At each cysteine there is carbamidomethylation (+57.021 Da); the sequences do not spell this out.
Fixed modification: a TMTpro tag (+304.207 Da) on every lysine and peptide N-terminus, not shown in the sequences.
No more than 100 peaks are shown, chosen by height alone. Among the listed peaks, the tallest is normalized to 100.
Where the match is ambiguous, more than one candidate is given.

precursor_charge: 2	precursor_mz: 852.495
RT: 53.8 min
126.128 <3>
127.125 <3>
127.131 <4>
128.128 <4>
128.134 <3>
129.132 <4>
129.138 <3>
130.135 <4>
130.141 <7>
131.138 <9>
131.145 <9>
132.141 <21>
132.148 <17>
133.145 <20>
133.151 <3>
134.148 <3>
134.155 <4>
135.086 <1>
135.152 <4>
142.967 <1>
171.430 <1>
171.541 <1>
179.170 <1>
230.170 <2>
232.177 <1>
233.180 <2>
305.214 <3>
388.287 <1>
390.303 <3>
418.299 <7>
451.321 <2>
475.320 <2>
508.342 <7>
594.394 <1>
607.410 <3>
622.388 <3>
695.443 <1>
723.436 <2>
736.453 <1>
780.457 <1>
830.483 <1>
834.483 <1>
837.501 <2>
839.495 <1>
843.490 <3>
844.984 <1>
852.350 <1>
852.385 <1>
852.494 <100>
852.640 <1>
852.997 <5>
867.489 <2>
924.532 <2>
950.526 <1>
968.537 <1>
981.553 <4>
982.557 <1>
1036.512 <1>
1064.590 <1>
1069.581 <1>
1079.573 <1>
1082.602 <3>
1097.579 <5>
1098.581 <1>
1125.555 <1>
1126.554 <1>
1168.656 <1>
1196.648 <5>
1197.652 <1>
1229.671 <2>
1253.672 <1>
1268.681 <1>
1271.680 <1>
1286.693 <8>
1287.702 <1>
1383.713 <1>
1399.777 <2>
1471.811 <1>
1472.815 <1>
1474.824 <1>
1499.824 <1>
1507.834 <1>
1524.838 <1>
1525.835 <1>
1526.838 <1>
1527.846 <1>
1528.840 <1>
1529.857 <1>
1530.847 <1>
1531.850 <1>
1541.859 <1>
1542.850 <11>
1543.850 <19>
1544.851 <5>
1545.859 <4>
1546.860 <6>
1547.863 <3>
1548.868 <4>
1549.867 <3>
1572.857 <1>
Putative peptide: IGFTGSTEVGK, secure
Elemental formula: C64[13C]14H128N14[15N]4O23
Intensity explained: 79%
From protein: Cytosolic 10-formyltetrahydrofolate dehydrogenase (Aldh1l1, Q8R0Y6)
Residues: 646-656
Stretches of unproven order: none
Assignments: 852.494 p++; 132.141 tag reporter; 133.145 tag reporter; 132.148 tag reporter; 131.138 tag reporter; 131.145 tag reporter; 1286.693 y10; 130.141 tag reporter; 418.299 b1; 508.342 y2; 1097.579 b8; 1196.648 b9; 852.997 p++ isotope; 130.135 tag reporter; 129.132 tag reporter; 981.553 y7; 134.155 tag reporter; 128.128 tag reporter; 135.152 tag reporter; 127.131 tag reporter; 607.410 y3; 128.134 tag reporter; 390.303 a1; 1082.602 y8; 843.490 p-H2O++; 134.148 tag reporter; 127.125 tag reporter; 129.138 tag reporter; 305.214 whole tag; 622.388 b3; 133.151 tag reporter; 126.128 tag reporter; 723.436 b4; 837.501 y5; 475.320 b2; 451.321 y1; 867.489 b6; 1229.671 y9; 924.532 y6; 594.394 a3; 1253.672 b10; 736.453 y4; 968.537 b7; 780.457 b5; 1079.573 b8-H2O; 1287.702 y10 isotope; 950.526 b7-H2O; 1098.581 b8 isotope; 1197.652 b9 isotope; 839.495 a6; 1168.656 a9; 695.443 a4; 1069.581 a8; 1268.681 y10-H2O; 1064.590 y8-H2O; 982.557 y7 isotope

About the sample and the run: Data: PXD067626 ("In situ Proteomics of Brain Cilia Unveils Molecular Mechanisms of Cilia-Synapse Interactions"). Sample source (organism): Mus musculus. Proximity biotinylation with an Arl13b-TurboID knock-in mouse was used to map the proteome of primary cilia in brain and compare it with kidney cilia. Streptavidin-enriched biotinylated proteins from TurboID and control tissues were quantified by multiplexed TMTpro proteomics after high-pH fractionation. Sample conditions: extract: streptavidin-enriched biotinylated proteins; fraction: fraction 8. The sample was digested using trypsin. Dissociation method: HCD.